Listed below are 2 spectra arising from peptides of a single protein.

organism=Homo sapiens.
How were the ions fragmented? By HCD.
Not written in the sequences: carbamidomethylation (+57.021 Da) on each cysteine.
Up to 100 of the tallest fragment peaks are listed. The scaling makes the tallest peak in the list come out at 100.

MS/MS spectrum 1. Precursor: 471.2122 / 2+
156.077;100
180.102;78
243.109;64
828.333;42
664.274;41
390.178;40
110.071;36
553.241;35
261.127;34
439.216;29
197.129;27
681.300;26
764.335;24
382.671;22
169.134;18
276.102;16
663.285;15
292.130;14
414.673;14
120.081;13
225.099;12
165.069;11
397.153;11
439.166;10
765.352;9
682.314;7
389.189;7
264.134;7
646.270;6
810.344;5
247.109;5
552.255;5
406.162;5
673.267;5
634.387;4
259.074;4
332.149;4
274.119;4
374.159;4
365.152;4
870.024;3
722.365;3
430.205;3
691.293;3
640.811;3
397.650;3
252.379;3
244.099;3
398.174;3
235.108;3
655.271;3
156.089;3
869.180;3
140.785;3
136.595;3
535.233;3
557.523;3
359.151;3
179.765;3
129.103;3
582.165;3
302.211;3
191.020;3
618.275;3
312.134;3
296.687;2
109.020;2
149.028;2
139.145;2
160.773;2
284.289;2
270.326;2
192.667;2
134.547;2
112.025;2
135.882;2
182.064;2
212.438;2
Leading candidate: IM(ox)QYFSH, probability 0.99
What each peak is: 110.071 H immonium, 120.081 F immonium, 156.077 y1, 197.129 b2-CH4SO, 225.099 y2-H2O, 235.108 internal FS, 243.109 y2, 261.127 b2, 264.134 internal QY-CO, 276.102 internal M(ox)Q, 292.130 internal QY, 332.149 y5-H2O(2+), 382.671 y6-CH4SO(2+), 389.189 b3, 390.178 y3, 398.174 internal YFS, 406.162 y6-NH3(2+), 414.673 y6(2+), 439.166 internal M(ox)QY, 439.216 prec-CH4SO(2+), 535.233 y4-H2O, 552.255 b4, 553.241 y4, 663.285 y5-H2O, 664.274 y5-NH3, 681.300 y5, 764.335 y6-CH4SO, 828.333 y6

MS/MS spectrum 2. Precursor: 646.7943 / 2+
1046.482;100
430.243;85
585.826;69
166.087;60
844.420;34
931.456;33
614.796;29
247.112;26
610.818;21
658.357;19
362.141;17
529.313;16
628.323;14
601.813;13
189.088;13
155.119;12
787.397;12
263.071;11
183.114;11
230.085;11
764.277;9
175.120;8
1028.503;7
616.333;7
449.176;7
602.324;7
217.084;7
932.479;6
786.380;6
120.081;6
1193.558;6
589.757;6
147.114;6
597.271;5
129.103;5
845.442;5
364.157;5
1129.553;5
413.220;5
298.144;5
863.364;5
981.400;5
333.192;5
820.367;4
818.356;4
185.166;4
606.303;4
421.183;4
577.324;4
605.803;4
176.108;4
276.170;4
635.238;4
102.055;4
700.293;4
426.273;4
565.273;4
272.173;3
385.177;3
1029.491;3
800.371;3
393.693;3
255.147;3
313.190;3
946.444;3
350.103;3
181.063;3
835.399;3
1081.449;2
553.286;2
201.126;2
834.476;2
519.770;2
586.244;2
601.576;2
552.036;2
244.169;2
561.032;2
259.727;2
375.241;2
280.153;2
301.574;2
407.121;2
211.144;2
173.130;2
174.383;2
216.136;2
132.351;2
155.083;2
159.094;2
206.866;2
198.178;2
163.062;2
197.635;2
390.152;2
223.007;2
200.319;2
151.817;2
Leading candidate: VM(ox)DSGEEVPGTR, probability 0.99
What each peak is: 102.055 E immonium, 155.083 internal PG, 175.120 y1, 183.114 b2-CH4SO, 247.112 b2, 263.071 internal M(ox)D, 276.170 y2, 298.144 b3-CH4SO, 333.192 y3, 350.103 internal M(ox)DS, 362.141 b3, 385.177 b4-CH4SO, 413.220 y4-NH3, 430.243 y4, 449.176 b4, 529.313 y5, 597.271 y11(2+), 614.796 prec-CH4SO(2+), 635.238 b6, 658.357 y6, 764.277 b7, 787.397 y7, 844.420 y8, 931.456 y9, 1046.482 y10

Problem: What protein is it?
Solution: Thyroglobulin (TG, P01266).